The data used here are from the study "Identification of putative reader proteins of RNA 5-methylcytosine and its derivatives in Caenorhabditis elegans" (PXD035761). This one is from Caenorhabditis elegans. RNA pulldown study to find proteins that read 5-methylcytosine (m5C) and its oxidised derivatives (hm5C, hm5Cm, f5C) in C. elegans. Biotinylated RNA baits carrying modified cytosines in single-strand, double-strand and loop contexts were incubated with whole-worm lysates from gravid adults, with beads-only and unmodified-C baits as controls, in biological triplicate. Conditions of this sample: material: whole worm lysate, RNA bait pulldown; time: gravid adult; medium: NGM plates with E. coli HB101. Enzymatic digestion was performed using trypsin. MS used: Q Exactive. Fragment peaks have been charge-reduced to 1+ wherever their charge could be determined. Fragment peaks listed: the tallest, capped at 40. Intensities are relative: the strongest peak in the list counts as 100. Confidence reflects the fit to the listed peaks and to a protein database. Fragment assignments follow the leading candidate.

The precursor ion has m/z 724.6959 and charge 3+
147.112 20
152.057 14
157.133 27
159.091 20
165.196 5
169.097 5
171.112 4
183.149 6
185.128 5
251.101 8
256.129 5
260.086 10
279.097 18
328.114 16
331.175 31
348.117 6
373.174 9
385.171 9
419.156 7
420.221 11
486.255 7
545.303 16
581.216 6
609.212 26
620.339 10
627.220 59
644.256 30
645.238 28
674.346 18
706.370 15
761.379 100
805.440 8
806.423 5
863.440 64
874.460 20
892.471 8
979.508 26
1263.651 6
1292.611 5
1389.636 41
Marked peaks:
545.303 y4
674.346 y5
761.379 y6
874.460 y7
1389.636 y12
260.086 b3
373.174 b4
486.255 b5
328.114 PDD internal
Peptide call: SDGLLSPIPDDSTLSEEQLR, 90%
Molecular formula: C91H150N24O37
Precursor mass error: +3.0 ppm
Explained intensity: 32%
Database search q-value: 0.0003
Protein match: Nuclear anchorage protein 1 (anc-1, Q9N4M4)
Position in protein: 8464-8483
Measured neutral mass: 2171.066 Da